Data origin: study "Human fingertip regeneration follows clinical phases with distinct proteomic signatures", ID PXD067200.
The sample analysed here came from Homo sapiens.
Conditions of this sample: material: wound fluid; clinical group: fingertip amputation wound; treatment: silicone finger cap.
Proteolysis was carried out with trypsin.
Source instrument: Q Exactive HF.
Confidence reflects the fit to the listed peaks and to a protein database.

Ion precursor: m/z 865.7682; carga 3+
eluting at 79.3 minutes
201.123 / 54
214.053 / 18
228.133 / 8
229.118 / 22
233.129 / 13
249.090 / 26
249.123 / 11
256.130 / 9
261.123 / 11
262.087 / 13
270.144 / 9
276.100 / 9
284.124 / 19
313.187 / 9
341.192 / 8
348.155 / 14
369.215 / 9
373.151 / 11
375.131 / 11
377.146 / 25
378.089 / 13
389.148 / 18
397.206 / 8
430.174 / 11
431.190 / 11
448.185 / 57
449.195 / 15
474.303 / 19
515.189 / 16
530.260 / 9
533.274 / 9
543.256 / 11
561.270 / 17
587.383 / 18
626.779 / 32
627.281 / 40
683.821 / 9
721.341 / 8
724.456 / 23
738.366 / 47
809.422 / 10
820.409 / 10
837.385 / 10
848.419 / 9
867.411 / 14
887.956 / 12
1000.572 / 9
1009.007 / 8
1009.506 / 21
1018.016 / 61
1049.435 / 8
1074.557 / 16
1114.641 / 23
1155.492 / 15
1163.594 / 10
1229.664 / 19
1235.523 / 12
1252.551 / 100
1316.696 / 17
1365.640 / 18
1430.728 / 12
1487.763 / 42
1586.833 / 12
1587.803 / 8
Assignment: TM[Oxidation]QALPYSTVGNSN[Deamidated]NYLHLSVLR
Assignment confidence: probable
Modified residues: oxidation on M2 and deamidation on N14
Precursor mass error: +1.1 ppm
Matched intensity: 39%
From protein: Complement C3 (C3, P01024)
Order not shown by the fragments: T1-M2, P6-Y7, S8-T9, N15-H18, S20-R23
Peak assignments:
ion	m/z
y4	474.303
y5	587.383
y9	1114.641
y10	1229.664
y11	1316.696
y12	1430.728
y13	1487.763
y14	1586.833
y16++	887.956
y18++	1018.016
y19++	1074.557
b2	249.090
b3	377.146
b4	448.185
b5	561.270
y18-H2O++	1009.007
y18-NH3++	1009.506
b4-H2O	430.174
b5-H2O	543.256
a5	533.274
QAL internal	313.187
PYS internal	348.155